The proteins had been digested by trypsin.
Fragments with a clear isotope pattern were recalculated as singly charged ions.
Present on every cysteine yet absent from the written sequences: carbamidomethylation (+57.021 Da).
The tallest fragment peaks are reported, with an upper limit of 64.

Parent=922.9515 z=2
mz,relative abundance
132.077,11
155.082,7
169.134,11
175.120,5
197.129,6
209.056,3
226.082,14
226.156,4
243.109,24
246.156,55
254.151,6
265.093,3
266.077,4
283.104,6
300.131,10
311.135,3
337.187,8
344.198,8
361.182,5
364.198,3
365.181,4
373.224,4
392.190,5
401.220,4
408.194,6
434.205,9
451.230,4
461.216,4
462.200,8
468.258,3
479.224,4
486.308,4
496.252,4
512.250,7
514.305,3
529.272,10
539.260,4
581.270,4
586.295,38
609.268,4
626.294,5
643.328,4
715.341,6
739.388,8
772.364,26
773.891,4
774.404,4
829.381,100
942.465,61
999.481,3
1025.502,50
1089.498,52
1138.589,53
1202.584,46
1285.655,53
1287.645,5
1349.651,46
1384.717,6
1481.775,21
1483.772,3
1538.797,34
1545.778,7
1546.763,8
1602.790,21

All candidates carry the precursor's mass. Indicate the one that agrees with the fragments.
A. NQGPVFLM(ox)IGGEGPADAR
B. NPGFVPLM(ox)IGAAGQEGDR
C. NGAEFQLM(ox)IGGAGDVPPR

The answer is NQGPVFLM(ox)IGGEGPADAR, option A. Matched b and y ions: 18 for A, 1 for B and 3 for C.

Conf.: 0.99
Matched peaks: 175.12 (y1), 246.16 (y2), 361.18 (y3), 529.27 (y5), 586.30 (y6), 715.34 (y7), 772.36 (y8), 829.38 (y9), 942.47 (y10), 1089.50 (y11), 1202.58 (y12), 1349.65 (y13), 1545.78 (y15), 1602.79 (y16), 243.11 (b2), 300.13 (b3), 496.25 (b5), 643.33 (b6), 512.25 (y5-NH3), 1025.50 (y11-CH4SO), 1138.59 (y12-CH4SO), 1285.66 (y13-CH4SO), 1384.72 (y14-CH4SO), 1481.78 (y15-CH4SO), 1538.80 (y16-CH4SO), 226.08 (b2-NH3), 283.10 (b3-NH3), 479.22 (b5-NH3), 626.29 (b6-NH3), 739.39 (b7-NH3), 468.26 (a5), 155.08 (int(GP)), 169.13 (int(PV-CO)), 197.13 (int(PV)), 254.15 (int(GPV)), 344.20 (int(PVF)), 401.22 (int(GPVF)), 408.19 (int(FLM(ox)))